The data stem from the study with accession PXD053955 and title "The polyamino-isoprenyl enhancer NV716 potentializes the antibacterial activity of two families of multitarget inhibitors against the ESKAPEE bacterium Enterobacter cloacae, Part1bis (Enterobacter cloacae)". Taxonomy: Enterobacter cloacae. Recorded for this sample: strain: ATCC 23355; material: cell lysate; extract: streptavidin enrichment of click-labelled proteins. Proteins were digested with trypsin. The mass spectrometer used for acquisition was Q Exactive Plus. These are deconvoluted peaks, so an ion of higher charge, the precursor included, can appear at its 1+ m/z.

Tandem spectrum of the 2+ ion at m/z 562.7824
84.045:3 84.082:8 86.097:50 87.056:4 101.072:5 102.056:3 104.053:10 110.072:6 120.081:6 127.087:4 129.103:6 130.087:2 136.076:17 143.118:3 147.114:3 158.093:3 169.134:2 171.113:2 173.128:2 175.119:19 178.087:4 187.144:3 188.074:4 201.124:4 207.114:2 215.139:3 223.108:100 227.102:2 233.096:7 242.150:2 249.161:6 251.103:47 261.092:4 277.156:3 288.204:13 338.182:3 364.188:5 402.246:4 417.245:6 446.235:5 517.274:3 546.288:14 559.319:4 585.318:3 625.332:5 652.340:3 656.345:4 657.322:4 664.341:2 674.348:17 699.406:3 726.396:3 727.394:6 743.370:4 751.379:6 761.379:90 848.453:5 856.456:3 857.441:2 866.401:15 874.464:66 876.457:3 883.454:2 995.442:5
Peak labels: immonium E-H2O = 84.045, immonium L/I = 86.097, immonium Q = 101.072, immonium E = 102.056, immonium Y = 136.076, y1-NH3+ = 158.093, internal-LS-CO = 173.128, y1+ = 175.119, internal-LS = 201.124, a2+ = 223.108, internal-YL-CO = 249.161, b2+ = 251.103, internal-YL = 277.156, y2+ = 288.204, b3+ = 364.188, y3+ = 417.245, y4+ = 546.288, y5-NH3+ = 657.322, y5+ = 674.348, y6-H2O+ = 743.370, y6+ = 761.379, y7-H2O+ = 856.456, y7-NH3+ = 857.441, y7+ = 874.464
Peptide candidates:
- SYLSQEEIR | possible
- SYISQEEIR | possible
The I/L forms fit the peaks equally well.